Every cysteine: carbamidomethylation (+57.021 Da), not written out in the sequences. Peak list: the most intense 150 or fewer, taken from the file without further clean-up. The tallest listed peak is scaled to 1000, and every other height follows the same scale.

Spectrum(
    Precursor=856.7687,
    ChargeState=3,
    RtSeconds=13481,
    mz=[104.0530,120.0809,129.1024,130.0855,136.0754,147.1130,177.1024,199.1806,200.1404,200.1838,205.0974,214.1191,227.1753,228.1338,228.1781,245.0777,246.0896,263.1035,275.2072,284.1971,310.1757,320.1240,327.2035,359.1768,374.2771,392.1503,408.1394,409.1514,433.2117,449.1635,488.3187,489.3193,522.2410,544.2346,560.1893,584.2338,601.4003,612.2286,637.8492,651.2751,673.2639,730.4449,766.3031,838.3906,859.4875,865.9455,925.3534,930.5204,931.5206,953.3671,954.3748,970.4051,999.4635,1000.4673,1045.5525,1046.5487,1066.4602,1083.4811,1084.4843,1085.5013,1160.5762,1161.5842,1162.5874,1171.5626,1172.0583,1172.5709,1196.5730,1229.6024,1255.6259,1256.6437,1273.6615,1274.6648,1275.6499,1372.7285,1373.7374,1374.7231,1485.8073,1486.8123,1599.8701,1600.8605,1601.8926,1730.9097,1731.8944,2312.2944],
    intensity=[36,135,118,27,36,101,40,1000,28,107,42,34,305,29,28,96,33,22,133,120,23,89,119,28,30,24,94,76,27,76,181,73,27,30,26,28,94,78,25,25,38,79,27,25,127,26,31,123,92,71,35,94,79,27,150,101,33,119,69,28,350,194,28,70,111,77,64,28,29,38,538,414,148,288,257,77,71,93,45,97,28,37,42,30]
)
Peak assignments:
- 147.1130: y1 +K
- 275.2072: y2 +K
- 374.2771: y3 +V
- 488.3187: y4 +N
- 601.4003: y5 +I
- 730.4449: y6 +E
- 859.4875: y7 +E
- 930.5204: y8 +A
- 1045.5525: y9 +D
- 1160.5762: y10 +D
- 1273.6615: y11 +L
- 1372.7285: y12 +V
- 1485.8073: y13 +L
- 1599.8701: y14 +N
- 1730.9097: y15 +M
- 865.9455: y15++
- 1171.5626: y20++
- 227.1753: b2 +II
- 284.1971: b3 +G
- 838.3906: b7
- 1083.4811: b9 +MN
- 1196.5730: b10 +L
- 129.1024: y1-H2O
- 130.0855: y1-NH3
- 1256.6437: y11-NH3
- 1066.4602: b9-NH3
- 199.1806: a2
- 177.1024: internal-GF-CO
- 200.1404: internal-NL-CO
- 205.0974: internal-GF
- 214.1191: internal-NV
- 228.1338: internal-NL
- 245.0777: internal-DE
- 246.0896: internal-MN
- 263.1035: internal-FD
- 320.1240: internal-GFD
- 327.2035: internal-NLV
- 359.1768: internal-MNL
- 408.1394: internal-DEY
- 409.1514: internal-YMN
- 449.1635: internal-GFDE
- 522.2410: internal-YMNL
- 104.0530: imm. M
- 120.0809: imm. F
- 136.0754: imm. Y
- 200.1838: a2 isotope
- 228.1781: b2 isotope
- 489.3193: y4 isotope
- 931.5206: y8 isotope
- 1046.5487: y9 isotope
- 1084.4843: b9 isotope
- 1161.5842: y10 isotope
- 1162.5874: y10 2nd isotope
- 1172.0583: y20++ isotope
- 1274.6648: y11 isotope
- 1373.7374: y12 isotope
- 1486.8123: y13 isotope
Rank 1: IIGFDEYMNLVLDDAEEINVKK (0.99)
Theoretical neutral mass: 2567.2829 Da | Precursor mass error: +0.5 ppm | Share of listed intensity explained: 84% | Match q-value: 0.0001 | Precursor neutral mass: 2567.284 Da

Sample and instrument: The digesting enzyme was trypsin. Spectra were acquired on Q Exactive.